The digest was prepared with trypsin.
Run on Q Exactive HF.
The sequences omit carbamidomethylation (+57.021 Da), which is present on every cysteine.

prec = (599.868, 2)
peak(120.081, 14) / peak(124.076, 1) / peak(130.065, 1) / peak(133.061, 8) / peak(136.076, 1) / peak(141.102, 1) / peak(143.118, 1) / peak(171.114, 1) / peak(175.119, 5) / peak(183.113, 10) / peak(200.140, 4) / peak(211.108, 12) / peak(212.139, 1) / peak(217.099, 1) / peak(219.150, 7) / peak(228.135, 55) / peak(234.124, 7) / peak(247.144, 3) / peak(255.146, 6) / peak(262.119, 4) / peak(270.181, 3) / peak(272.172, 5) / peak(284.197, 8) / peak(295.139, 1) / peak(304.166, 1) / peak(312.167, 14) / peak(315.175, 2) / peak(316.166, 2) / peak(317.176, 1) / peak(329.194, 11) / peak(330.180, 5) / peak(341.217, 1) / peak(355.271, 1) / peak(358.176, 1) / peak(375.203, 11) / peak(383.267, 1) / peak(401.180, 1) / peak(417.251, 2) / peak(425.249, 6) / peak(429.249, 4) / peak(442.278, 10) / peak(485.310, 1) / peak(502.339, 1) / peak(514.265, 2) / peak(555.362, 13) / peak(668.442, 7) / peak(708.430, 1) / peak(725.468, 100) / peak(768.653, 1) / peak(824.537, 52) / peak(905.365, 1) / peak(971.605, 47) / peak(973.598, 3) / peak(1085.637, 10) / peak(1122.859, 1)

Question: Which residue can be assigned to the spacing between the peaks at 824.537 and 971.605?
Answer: The peaks are 147.068 apart, matching phenylalanine (F) with residue mass 147.068.

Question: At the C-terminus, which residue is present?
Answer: Arginine, R.

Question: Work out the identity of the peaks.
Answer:
175.119 y1+
272.172 y2+
329.194 y3+
442.278 y4+
555.362 y5+
668.442 y6+
725.468 y7+
824.537 y8+
971.605 y9+
228.135 b2+
375.203 b3+
255.146 y2-NH3+
312.167 y3-NH3+
425.249 y4-NH3+
211.108 b2-NH3+
358.176 b3-NH3+
514.265 b5-NH3+
200.140 a2+
143.118 int(GL-CO)
171.114 int(GL)
219.150 int(FV-CO)
234.124 int(NF-CO)
247.144 int(FV)
262.119 int(NF)
270.181 int(VGL)
284.197 int(GLL)
304.166 int(FVG)
383.267 int(VGLL)
417.251 int(FVGL)
120.081 Imm-F

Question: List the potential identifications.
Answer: {"INFVGLLIGPR": 0.99}